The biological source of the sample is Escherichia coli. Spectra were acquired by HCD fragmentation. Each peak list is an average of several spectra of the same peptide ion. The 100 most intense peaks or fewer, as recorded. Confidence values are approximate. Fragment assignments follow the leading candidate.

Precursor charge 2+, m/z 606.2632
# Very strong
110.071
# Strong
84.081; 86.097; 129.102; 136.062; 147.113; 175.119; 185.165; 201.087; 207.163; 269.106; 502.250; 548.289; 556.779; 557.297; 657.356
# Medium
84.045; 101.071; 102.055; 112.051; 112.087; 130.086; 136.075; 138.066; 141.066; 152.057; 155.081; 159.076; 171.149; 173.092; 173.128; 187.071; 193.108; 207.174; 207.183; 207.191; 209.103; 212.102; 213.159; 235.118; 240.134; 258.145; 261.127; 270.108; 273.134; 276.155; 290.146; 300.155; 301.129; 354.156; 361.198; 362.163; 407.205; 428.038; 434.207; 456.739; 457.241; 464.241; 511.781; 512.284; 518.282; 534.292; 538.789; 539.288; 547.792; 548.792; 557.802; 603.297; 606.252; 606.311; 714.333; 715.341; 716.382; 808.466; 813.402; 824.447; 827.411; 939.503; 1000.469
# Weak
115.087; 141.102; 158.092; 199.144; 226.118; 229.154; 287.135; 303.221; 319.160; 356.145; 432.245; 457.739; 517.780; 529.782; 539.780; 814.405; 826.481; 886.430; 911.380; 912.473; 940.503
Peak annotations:
ion	m/z
y1	147.113
y2	276.155
y4	502.250
y5	603.297
y6	716.382
b2	187.071
y1-H2O	129.102
y1-NH3	130.086
y2-H2O	258.145
y7-NH3	827.411
y8-H3PO4^2	464.241
a2	159.076
Imm-E-H2O	84.045
Imm-K-NH3	84.081
Imm-L/I	86.097
Imm-Q	101.071
Imm-E	102.055
First choice: GET(+79.97)QLTPEEK
Confidence in the match: 99%
Molecular formula: C47H79N12O23P
Organism: Escherichia coli
Residues whose order the peaks leave open: G1-E2, T3-Q4, P7-E8